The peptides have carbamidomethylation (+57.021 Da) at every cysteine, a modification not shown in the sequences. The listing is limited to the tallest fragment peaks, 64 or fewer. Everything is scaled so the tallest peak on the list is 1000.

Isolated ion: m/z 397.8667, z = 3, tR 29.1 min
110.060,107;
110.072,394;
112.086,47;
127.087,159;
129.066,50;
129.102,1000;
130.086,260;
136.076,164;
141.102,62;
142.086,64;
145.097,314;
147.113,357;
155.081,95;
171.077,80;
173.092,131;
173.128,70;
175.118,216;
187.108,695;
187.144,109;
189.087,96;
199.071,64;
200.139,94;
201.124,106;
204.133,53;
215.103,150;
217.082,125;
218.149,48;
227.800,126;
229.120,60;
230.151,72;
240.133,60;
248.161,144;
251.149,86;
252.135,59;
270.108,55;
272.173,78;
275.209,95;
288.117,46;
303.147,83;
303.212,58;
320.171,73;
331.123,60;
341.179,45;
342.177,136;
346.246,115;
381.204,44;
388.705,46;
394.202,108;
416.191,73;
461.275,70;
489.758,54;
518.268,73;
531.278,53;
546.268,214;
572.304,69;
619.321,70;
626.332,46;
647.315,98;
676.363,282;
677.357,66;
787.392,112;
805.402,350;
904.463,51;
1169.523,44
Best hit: ATDVESQDAKK
Probability correct: 99%
Mods: none
Calculated mass: 1190.5779 Da
Mass error: +0.3 ppm
Share of listed intensity explained: 42%
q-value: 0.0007
Fragment annotation: y1-H2O (129.102); y1-NH3 (130.086); a2 (145.097); y1 (147.113); b2-H2O (155.081); b2 (173.092); b3-H2O (270.108); y2 (275.209); b3 (288.117); int(SQD) (331.123); y3 (346.246); y7-H2O^2+ (394.202); y4 (461.275); y5-NH3 (572.304); y6 (676.363); y7-H2O (787.392); y7 (805.402); y8 (904.463)

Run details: Organism: Mus musculus. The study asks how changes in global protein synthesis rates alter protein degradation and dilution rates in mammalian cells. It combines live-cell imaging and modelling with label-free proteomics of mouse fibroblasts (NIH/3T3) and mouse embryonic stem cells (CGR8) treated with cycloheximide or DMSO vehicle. FASP digestion (TCEP reduction, iodoacetamide alkylation, trypsin/LysC), C18 StageTip desalting; nanoLC on 50 cm C18 column, 150 min gradient, Orbitrap Exploris 480, data-dependent HCD acquisition, label-free quantification. Digestion enzyme: trypsin. Instrument: Orbitrap Exploris 480, HCD.